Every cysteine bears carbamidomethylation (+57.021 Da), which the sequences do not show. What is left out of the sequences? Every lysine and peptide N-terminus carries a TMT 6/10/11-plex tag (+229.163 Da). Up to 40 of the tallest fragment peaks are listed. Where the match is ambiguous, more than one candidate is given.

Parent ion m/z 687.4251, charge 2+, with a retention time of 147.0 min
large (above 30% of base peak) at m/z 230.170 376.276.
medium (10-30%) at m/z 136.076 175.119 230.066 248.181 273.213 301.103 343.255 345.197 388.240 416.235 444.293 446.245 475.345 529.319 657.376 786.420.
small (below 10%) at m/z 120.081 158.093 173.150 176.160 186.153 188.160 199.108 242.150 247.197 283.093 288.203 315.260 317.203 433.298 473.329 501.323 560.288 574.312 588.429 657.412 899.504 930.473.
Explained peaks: 376.28 (y1) | 475.35 (y2) | 588.43 (y3) | 345.20 (b1) | 416.24 (b2) | 529.32 (b3) | 657.38 (b4) | 786.42 (b5) | 899.50 (b6) | 317.20 (a1) | 388.24 (a2) | 501.32 (a3) | 230.17 (tag ion)
Best match: DALQELVK [0.99]
Calculated monoisotopic mass: 1372.8332 Da; Precursor mass error: +1.8 ppm; Bonds covered: 7 of 7; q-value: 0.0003; Protein's organism: Emiliania huxleyi; Precursor neutral mass: 1372.836 Da; Residues the ladder does not order: none

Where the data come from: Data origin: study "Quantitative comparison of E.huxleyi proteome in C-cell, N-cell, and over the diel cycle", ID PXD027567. Sample source (organism): Emiliania huxleyi. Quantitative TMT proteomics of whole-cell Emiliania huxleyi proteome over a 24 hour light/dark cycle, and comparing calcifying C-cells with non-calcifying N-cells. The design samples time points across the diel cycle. Proteolytic enzyme: trypsin. The fragmentation method was HCD, and the measurements were made on Q Exactive HF.